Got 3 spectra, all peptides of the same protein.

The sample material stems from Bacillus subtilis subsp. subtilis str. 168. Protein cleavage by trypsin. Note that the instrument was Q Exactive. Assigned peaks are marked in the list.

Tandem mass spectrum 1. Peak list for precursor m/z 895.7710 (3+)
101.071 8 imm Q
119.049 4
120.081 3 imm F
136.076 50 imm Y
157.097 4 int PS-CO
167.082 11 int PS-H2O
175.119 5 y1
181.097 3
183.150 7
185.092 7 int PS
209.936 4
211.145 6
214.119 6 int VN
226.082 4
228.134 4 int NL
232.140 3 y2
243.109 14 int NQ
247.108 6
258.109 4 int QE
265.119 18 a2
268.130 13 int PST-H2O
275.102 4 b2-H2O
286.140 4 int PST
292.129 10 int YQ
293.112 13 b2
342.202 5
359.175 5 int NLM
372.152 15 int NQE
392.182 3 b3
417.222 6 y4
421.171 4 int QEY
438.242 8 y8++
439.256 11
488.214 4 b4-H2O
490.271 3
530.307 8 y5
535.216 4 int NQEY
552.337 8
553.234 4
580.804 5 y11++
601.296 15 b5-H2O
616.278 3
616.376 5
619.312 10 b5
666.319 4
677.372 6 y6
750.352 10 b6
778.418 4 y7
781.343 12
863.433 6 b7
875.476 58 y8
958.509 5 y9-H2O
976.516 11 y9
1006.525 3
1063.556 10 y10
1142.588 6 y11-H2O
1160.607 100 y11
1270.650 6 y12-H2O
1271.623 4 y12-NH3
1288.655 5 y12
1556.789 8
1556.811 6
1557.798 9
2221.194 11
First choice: EYVNLMINQEYQPSTPTFLNAGR
Posterior probability: 0.99
Other contenders: none

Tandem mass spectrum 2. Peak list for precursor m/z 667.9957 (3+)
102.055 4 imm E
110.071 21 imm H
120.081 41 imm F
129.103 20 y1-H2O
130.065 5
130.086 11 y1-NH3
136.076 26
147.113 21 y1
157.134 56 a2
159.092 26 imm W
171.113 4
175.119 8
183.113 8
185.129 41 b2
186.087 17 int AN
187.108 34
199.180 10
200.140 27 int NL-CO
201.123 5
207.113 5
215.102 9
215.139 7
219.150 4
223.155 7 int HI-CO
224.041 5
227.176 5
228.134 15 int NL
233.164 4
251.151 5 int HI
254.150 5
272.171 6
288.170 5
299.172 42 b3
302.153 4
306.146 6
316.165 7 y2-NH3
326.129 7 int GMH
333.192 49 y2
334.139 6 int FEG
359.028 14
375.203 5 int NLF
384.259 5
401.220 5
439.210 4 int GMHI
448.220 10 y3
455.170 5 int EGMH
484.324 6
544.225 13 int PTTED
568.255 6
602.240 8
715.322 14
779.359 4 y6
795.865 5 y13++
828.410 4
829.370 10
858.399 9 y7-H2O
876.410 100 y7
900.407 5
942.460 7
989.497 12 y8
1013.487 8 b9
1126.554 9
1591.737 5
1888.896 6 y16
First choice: IANLFEGMHIPTTEDWK
Posterior probability: 0.99
Other contenders: none

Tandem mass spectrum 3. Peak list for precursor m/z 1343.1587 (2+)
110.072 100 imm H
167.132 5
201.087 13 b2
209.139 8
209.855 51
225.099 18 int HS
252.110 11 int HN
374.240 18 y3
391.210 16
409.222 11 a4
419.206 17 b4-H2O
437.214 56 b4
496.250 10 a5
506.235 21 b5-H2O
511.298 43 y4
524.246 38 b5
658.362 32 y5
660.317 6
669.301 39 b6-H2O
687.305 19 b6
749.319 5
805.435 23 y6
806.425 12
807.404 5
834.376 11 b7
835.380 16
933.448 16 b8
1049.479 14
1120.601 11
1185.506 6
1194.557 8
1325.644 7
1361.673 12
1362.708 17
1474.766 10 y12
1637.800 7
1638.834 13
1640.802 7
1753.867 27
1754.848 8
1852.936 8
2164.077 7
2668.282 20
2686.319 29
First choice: EAVHSYFVDYINQNTVFFHNLK
Posterior probability: 0.99
Other contenders: none

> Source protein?
Ribonucleoside-diphosphate reductase subunit alpha (nrdE, P50620).

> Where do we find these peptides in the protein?
EAVHSYFVDYINQNTVFFHNLK (31-52), EYVNLMINQEYQPSTPTFLNAGR (139-161), IANLFEGMHIPTTEDWK (543-559).

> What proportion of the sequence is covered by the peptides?
9% of the protein: 62 of 700 residues.